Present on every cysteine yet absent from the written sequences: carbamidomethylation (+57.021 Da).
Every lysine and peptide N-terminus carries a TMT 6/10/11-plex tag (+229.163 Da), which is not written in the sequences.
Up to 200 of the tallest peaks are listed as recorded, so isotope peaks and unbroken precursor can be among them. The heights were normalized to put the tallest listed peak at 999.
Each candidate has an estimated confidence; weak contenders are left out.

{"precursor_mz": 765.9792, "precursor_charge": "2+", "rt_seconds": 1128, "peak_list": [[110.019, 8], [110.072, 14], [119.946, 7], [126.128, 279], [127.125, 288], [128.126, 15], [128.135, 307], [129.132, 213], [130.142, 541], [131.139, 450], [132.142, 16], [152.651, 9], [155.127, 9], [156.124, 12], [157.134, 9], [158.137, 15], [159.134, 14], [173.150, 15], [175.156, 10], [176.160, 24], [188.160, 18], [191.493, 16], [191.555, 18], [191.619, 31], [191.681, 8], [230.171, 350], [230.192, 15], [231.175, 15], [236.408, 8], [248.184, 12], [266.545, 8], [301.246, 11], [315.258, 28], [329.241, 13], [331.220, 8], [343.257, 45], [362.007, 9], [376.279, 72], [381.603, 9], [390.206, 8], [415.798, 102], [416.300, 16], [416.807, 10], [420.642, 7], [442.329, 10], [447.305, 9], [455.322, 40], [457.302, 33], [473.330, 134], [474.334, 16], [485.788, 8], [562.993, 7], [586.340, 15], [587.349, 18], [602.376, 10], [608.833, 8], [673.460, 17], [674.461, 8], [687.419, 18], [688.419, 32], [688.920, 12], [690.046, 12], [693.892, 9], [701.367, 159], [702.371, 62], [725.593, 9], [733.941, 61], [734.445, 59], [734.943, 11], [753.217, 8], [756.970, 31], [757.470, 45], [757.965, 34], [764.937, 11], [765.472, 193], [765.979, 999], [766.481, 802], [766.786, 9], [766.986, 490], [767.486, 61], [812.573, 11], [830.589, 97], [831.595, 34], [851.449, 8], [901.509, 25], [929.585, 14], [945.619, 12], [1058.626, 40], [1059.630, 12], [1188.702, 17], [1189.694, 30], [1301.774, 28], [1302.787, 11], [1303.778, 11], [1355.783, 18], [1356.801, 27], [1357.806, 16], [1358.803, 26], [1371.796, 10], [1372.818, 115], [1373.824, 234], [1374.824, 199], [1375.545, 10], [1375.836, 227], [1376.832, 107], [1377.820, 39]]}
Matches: {"LNEDKPK": "almost certain"}
Molecular formula: C60[13C]12H122N13[15N]3O19
Monoisotopic mass: 1529.9386 Da
Species: Homo sapiens
Order taken from the database: none
Ions assigned: 765.979 (precursor^2+) | 766.481 (precursor^2+ M+1) | 130.142 (tag reporter) | 766.986 (precursor^2+ M+2) | 131.139 (tag reporter) | 230.171 (intact tag) | 128.135 (tag reporter) | 127.125 (tag reporter) | 126.128 (tag reporter) | 129.132 (tag reporter) | 701.367 (b4) | 473.330 (y2) | 830.589 (y3) | 376.279 (y1) | 702.371 (b4 M+1) | 767.486 (precursor^2+ M+3) | 757.470 (precursor-NH3^2+) | 343.257 (b1) | 1058.626 (b5) | 455.322 (y2-H2O) | 757.965 (precursor-NH3^2+ M+1) | 831.595 (y3 M+1) | 457.302 (b2) | 756.970 (precursor-H2O^2+) | 315.258 (a1) | 1188.702 (y6) | 474.334 (y2 M+1) | 132.142 (tag reporter M+1) | 586.340 (b3) | 231.175 (intact tag M+1) | 128.126 (tag reporter) | 1059.630 (b5 M+1) | 945.619 (y4) | 812.573 (y3-H2O)

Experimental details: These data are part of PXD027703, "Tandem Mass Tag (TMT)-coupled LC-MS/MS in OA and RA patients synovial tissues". Species of origin: Homo sapiens. The proteins were cleaved with trypsin. Data were collected with HCD fragmentation on Q Exactive.